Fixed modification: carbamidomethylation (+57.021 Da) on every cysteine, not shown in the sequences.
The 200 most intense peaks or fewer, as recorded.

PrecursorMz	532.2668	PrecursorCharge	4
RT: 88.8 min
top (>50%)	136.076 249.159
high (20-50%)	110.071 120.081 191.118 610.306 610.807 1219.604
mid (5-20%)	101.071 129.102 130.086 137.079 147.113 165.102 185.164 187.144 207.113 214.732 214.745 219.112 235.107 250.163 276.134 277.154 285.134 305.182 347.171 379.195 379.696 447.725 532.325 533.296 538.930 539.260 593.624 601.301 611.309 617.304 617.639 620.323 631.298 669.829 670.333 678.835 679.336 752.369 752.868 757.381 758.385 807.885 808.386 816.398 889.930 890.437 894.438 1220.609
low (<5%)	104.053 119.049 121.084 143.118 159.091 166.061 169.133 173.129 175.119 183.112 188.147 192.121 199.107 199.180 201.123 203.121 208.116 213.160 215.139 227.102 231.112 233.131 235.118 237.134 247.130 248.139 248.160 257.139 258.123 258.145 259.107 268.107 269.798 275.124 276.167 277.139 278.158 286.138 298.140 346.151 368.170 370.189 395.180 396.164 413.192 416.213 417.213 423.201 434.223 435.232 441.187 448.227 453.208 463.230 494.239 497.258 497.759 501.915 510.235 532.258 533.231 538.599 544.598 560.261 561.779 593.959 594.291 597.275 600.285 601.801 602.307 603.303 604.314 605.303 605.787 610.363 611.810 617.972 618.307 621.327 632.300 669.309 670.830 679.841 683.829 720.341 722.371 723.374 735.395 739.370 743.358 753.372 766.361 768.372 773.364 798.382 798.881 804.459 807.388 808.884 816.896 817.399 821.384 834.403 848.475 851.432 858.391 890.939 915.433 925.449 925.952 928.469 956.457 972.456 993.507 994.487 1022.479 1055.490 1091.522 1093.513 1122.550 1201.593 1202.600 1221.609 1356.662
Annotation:
147.11: y1
248.16: y2
305.18: y3
434.22: y4
620.32: y6
757.38: y7
379.20: y7²⁺
894.44: y8
447.73: y8²⁺
993.51: y9
497.26: y9²⁺
1122.55: y10
561.78: y10²⁺
1219.60: y11
610.31: y11²⁺
1356.66: y12
678.84: y12²⁺
752.37: y13²⁺
501.92: y13³⁺
816.40: y14²⁺
544.60: y14³⁺
889.93: y15²⁺
593.62: y15³⁺
925.45: y16²⁺
617.30: y16³⁺
463.23: y16⁴⁺
277.15: b2
129.10: y1-H2O
130.09: y1-NH3
416.21: y4-H2O
739.37: y7-H2O
370.19: y7-H2O²⁺
1201.59: y11-H2O
601.30: y11-H2O²⁺
669.83: y12-H2O²⁺
743.36: y13-H2O²⁺
807.39: y14-H2O²⁺
807.89: y14-NH3²⁺
605.30: b5-H2O
494.24: b8-NH3²⁺
249.16: a2
191.12: internal AF-CO
199.11: internal PE-CO
207.11: internal YA-CO
219.11: internal AF
227.10: internal PE
235.11: internal YA
235.12: internal HP
237.13: internal VH
247.13: internal HH-CO
248.14: internal FQ-CO
257.14: internal FH-CO
275.12: internal HH
276.13: internal FQ
285.13: internal FH
286.14: internal VEG
347.17: internal AFQ
413.19: internal QFH
423.20: internal FQF
453.21: internal HSVE
510.24: internal YAFQ
560.26: internal FQFH
600.29: internal PEVHH
101.07: imm Q
110.07: imm H
120.08: imm F
136.08: imm Y
121.08: imm F isotope
137.08: imm Y isotope
192.12: internal AF-CO isotope
208.12: internal YA-CO isotope
250.16: a2 isotope
258.15: internal FH-CO isotope
277.14: internal FQ isotope
278.16: b2 isotope
379.70: y7²⁺ isotope
448.23: y8²⁺ isotope
497.76: y9²⁺ isotope
593.96: y15³⁺ isotope
594.29: y15³⁺ 2nd isotope
601.80: y11-H2O²⁺ isotope
602.31: y11-H2O²⁺ 2nd isotope
610.81: y11²⁺ isotope
611.31: y11²⁺ 2nd isotope
611.81: y11²⁺ 3rd isotope
617.64: y16³⁺ isotope
617.97: y16³⁺ 2nd isotope
618.31: y16³⁺ 3rd isotope
621.33: y6 isotope
670.33: y12-H2O²⁺ isotope
670.83: y12-H2O²⁺ 2nd isotope
679.34: y12²⁺ isotope
679.84: y12²⁺ 2nd isotope
752.87: y13²⁺ isotope
753.37: y13²⁺ 2nd isotope
758.39: y7 isotope
808.39: y14-NH3²⁺ isotope
808.88: y14-NH3²⁺ 2nd isotope
816.90: y14²⁺ isotope
817.40: y14²⁺ 2nd isotope
890.44: y15²⁺ isotope
890.94: y15²⁺ 2nd isotope
1202.60: y11-H2O isotope
1220.61: y11 isotope
1221.61: y11 2nd isotope
Peptide call: LYAFQFHPEVHHSVEGTK
ID confidence: 0.99
Formula: C99H140N26O27
Theoretical neutral mass: 2125.0381 Da
Error: -0.0 ppm
Share of listed intensity explained: 82%
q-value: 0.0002
Measured neutral mass: 2125.038 Da
Residues the ladder does not order: L1-Y2, S13-V14

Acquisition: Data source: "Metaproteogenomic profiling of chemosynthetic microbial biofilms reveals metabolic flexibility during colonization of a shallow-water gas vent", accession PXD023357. Experimental condition: organism: microbial mat metagenome (Epsilon- and Gammaproteobacteria); material: filamentous microbial biofilm; setting: shallow-water marine gas vent, about 3 m depth; extract: total protein, Laemmli buffer and urea, in-gel trypsin digest; method: label-free nanoLC-MS/MS, C18, Q Exactive HF, data-dependent acquisition. Protease for the digest: trypsin.